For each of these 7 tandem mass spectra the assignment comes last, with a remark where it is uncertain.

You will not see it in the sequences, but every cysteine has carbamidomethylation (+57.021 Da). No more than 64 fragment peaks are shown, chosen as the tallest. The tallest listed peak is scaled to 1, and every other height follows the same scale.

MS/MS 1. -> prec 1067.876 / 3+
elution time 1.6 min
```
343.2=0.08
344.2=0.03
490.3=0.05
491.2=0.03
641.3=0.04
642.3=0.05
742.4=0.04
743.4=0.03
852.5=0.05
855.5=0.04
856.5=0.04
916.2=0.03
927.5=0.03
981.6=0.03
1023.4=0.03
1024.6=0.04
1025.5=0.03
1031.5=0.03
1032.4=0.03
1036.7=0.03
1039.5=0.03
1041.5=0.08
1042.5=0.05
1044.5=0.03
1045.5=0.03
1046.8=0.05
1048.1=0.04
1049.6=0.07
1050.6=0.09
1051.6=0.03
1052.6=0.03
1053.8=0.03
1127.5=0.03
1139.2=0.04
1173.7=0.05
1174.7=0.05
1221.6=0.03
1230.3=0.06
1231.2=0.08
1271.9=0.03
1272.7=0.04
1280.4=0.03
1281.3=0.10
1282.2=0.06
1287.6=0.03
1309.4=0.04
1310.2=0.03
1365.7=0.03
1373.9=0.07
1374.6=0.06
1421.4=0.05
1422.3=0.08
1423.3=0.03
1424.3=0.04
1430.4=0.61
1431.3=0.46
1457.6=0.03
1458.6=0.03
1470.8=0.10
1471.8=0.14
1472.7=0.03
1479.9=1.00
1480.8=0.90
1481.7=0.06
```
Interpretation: HIGPDAAQQQEMLNAVGAESLNALTGQ[Deamidated]IVPK (70%) / HIGPDAAQQQEMLNAVGAESLN[Deamidated]ALTGQIVPK (5%) / another sequence or form (25%)
Precursor neutral mass: 3200.606 Da
Ion assignments for the first candidate:
| m/z | ion |
|---|---|
| 343.2 | y3 +VPK |
| 642.3 | y6 +GQ[Deamidated]I |
| 856.5 | y8 +LT |
| 927.5 | y9 +A |
| 1041.5 | y10 +N |
| 852.5 | b16++ |
| 1173.7 | b23++ |
| 1230.3 | b24++ +L |
| 1430.4 | b28++ |
| 1479.9 | b29++ +V |
| 1470.8 | b29-H2O++ |
| 1042.5 | y10 M+1 |

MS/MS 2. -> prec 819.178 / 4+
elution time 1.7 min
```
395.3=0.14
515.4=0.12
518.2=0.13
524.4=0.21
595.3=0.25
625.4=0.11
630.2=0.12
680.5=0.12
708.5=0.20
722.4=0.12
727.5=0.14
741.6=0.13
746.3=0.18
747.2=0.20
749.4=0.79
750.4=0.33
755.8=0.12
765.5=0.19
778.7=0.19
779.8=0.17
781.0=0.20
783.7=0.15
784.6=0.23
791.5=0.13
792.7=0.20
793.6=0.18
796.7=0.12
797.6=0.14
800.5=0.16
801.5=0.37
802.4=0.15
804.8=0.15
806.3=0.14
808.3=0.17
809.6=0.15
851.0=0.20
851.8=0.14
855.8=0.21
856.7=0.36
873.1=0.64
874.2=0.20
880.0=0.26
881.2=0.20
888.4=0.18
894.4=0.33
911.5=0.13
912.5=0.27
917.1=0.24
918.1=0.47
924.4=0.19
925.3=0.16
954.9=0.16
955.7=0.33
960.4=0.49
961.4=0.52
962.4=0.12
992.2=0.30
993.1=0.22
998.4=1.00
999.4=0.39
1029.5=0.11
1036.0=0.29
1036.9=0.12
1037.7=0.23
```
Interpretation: APILEALN[Deamidated]DLGYEKPSPIQAECIPHLLGGR selected as M+1 (60%) / APILEALNDLGYEKPSPIQAECIPHLLGGR selected as M+2 (30%) / another sequence or form (10%)
Precursor neutral mass: 3272.683 Da (M+1 peak)
Ion assignments for the first candidate:
| m/z | ion |
|---|---|
| 515.4 | y5 |
| 749.4 | y7 +PH |
| 873.1 | y16++ |
| 960.4 | y26+++ |
| 395.3 | b4 |
| 524.4 | b5 +E |
| 595.3 | b6 +A |
| 708.5 | b7 +L |
| 856.7 | b16++ |
| 750.4 | y7 M+1 |

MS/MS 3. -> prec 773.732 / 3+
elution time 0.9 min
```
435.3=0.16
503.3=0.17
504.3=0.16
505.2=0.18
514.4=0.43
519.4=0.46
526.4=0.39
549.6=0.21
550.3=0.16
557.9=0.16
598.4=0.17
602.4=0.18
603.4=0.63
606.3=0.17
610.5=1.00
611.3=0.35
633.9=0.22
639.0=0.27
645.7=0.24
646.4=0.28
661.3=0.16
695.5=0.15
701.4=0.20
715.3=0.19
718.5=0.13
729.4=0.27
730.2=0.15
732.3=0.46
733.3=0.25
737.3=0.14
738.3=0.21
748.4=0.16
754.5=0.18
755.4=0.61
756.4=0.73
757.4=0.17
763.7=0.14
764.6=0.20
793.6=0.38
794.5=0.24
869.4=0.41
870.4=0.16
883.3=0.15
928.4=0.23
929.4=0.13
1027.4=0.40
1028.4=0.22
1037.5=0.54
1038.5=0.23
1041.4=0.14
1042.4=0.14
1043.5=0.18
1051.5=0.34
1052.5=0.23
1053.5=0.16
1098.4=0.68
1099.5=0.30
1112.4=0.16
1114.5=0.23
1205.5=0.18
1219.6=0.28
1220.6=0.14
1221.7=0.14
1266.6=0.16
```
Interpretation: FGQQEAAPVVAP[Oxidation]APAPAPEVQTK (30%) / another sequence or form (70%)
Precursor neutral mass: 2318.174 Da
Ion assignments:
| m/z | ion |
|---|---|
| 701.4 | y6 |
| 869.4 | y8 +PA |
| 435.3 | y8++ |
| 1037.5 | y10 +PA |
| 519.4 | y10++ |
| 661.3 | b6 |
| 732.3 | b7 +A |
| 928.4 | b9 +PV |
| 1027.4 | b10 +V |
| 514.4 | b10++ |
| 1098.4 | b11 +A |
| 549.6 | b11++ |
| 606.3 | b12++ +P[Oxidation] |
| 733.3 | b7 M+1 |
| 870.4 | y8 M+1 |
| 929.4 | b9 M+1 |
| 1028.4 | b10 M+1 |
| 1038.5 | y10 M+1 |
| 1099.5 | b11 M+1 |

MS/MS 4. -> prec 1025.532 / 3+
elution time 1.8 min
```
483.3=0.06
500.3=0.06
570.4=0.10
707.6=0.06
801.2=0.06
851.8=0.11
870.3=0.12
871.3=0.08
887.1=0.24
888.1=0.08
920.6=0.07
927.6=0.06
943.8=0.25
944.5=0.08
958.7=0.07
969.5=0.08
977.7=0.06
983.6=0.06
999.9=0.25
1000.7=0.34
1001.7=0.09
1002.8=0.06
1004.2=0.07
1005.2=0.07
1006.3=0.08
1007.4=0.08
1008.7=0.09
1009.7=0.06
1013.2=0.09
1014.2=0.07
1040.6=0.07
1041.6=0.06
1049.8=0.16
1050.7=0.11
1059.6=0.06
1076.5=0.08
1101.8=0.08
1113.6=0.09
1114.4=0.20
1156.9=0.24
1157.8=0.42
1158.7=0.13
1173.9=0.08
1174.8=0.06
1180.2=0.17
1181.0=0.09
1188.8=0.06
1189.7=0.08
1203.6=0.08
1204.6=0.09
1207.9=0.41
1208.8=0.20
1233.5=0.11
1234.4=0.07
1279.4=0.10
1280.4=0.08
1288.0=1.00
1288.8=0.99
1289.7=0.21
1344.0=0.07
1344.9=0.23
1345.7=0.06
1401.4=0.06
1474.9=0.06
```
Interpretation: ANSNICTSQ[Deamidated]VLLANIASLYAVYHGPVGLK (75%) / AN[Deamidated]SNICTSQVLLANIASLYAVYHGPVGLK (10%) / ANSN[Deamidated]ICTSQVLLANIASLYAVYHGPVGLK (5%)
Precursor neutral mass: 3073.574 Da
Ion assignments for the first candidate:
| m/z | ion |
|---|---|
| 570.4 | y6 |
| 707.6 | y7 +H |
| 870.3 | y8 +Y |
| 969.5 | y9 +V |
| 1203.6 | y11 +YA |
| 1474.9 | y14 +ASL |
| 851.8 | y16++ +NI |
| 887.1 | y17++ +A |
| 943.8 | y18++ +L |
| 999.9 | y19++ +L |
| 1049.8 | y20++ +V |
| 1114.4 | y21++ +Q[Deamidated] |
| 1157.8 | y22++ +S |
| 1207.9 | y23++ +T |
| 1288.0 | y24++ +C |
| 1344.9 | y25++ +I |
| 500.3 | b5 |
| 1076.5 | b10 |
| 1189.7 | b11 +L |
| 801.2 | b15++ |
| 1279.4 | y24-H2O++ |
| 483.3 | b5-NH3 |
| 1059.6 | b10-NH3 |
| 927.6 | b18-H2O++ |
| 871.3 | y8 M+1 |

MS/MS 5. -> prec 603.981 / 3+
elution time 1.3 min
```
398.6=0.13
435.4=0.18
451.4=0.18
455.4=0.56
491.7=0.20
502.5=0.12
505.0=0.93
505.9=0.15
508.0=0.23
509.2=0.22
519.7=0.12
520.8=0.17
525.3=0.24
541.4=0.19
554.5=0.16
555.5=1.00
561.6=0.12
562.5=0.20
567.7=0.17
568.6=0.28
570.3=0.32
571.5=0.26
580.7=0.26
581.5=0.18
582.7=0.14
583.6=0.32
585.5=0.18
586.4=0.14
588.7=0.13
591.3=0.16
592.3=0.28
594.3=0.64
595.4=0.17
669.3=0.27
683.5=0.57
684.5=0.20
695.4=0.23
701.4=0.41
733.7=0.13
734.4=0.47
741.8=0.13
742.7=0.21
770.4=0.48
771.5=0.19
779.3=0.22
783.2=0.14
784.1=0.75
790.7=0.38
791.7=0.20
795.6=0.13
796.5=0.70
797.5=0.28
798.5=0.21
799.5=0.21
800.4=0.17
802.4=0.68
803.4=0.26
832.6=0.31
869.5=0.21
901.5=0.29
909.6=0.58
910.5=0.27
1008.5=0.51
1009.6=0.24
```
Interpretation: LPETELLLAEVTYM[Dioxidation]R (35%) / another sequence or form (65%)
Precursor neutral mass: 1808.921 Da
Ion assignments:
| m/z | ion |
|---|---|
| 701.4 | y5 |
| 901.5 | y7 +AE |
| 451.4 | y7++ |
| 508.0 | y8++ +L |
| 570.3 | b5 |
| 683.5 | b6 +L |
| 796.5 | b7 +L |
| 909.6 | b8 +L |
| 455.4 | b8++ |
| 555.5 | b10++ +AE |
| 684.5 | b6 M+1 |
| 797.5 | b7 M+1 |
| 910.5 | b8 M+1 |

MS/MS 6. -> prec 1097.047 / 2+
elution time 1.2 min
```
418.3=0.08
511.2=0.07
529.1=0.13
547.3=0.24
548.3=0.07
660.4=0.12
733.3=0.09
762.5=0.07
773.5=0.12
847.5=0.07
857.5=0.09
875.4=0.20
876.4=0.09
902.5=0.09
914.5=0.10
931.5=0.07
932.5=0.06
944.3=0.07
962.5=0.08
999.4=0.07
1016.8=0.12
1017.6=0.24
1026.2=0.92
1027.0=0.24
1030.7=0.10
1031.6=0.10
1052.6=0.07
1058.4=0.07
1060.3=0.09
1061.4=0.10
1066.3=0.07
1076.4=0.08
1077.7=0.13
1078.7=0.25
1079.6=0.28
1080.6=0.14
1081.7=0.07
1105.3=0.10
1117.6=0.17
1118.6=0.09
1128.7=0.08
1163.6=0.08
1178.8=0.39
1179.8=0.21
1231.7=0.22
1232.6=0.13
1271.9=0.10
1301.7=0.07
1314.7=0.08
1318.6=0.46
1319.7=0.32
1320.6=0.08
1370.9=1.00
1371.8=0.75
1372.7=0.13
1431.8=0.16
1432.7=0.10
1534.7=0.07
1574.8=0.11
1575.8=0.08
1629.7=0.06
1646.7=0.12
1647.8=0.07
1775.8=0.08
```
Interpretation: AAPSYEE[Methyl]LSNSQELLETGIK (75%) / AAPSYE[Methyl]ELSNSQELLETGIK (10%)
Precursor neutral mass: 2192.079 Da
Ion assignments for the first candidate:
| m/z | ion |
|---|---|
| 418.3 | y4 |
| 547.3 | y5 +E |
| 660.4 | y6 +L |
| 773.5 | y7 +L |
| 902.5 | y8 +E |
| 1030.7 | y9 +Q |
| 1117.6 | y10 +S |
| 1231.7 | y11 +N |
| 1318.6 | y12 +S |
| 1431.8 | y13 +L |
| 1574.8 | y14 +E[Methyl] |
| 1026.2 | y18++ |
| 762.5 | b7 |
| 875.4 | b8 +L |
| 962.5 | b9 +S |
| 1076.4 | b10 +N |
| 1163.6 | b11 +S |
| 1646.7 | b15 |
| 1775.8 | b16 +E |
| 1301.7 | y12-NH3 |
| 1052.6 | y19-H2O++ |
| 857.5 | b8-H2O |
| 944.3 | b9-H2O |
| 1058.4 | b10-H2O |
| 1629.7 | b15-NH3 |
| 847.5 | a8 |
| 548.3 | y5 M+1 |
| 876.4 | b8 M+1 |
| 1118.6 | y10 M+1 |
| 1232.6 | y11 M+1 |
| 1319.7 | y12 M+1 |
| 1432.7 | y13 M+1 |
| 1575.8 | y14 M+1 |
| 1647.8 | b15 M+1 |

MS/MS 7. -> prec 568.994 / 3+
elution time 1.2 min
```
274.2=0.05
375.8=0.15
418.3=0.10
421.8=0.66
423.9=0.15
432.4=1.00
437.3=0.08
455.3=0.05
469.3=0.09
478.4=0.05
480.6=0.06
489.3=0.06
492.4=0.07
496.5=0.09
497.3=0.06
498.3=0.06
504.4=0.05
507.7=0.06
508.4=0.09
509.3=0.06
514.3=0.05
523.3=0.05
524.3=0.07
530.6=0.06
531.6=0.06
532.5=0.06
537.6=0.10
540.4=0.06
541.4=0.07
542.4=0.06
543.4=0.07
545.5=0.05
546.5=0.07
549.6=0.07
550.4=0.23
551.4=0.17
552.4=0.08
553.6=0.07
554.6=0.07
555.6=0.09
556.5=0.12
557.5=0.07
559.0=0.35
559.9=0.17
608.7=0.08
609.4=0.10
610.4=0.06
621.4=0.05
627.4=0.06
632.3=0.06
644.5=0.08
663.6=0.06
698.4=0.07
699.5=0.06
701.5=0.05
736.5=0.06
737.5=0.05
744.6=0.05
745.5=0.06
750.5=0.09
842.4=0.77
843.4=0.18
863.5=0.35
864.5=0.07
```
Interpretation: GRPIVNLLPLE[Methyl]ANER (90%)
Modifications: methylation on E11
Precursor neutral mass: 1703.960 Da
Ion assignments:
| m/z | ion |
|---|---|
| 418.3 | y3 +NER |
| 632.3 | y5 +E[Methyl]A |
| 842.4 | y7 +PL |
| 421.8 | y7++ |
| 523.3 | b5 |
| 750.5 | b7 +NL |
| 375.8 | b7++ |
| 863.5 | b8 +L |
| 432.4 | b8++ |
| 537.6 | b10++ +PL |
| 469.3 | y8-H2O++ |
| 843.4 | y7 M+1 |
| 864.5 | b8 M+1 |

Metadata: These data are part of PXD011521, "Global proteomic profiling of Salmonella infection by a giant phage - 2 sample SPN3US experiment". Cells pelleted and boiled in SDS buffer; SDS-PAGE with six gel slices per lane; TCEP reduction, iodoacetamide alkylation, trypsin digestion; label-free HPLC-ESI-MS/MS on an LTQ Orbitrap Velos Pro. The sample was digested using trypsin. The measurements were made on LTQ Orbitrap Velos. MS2 resolution: low (0.5 m/z tolerance).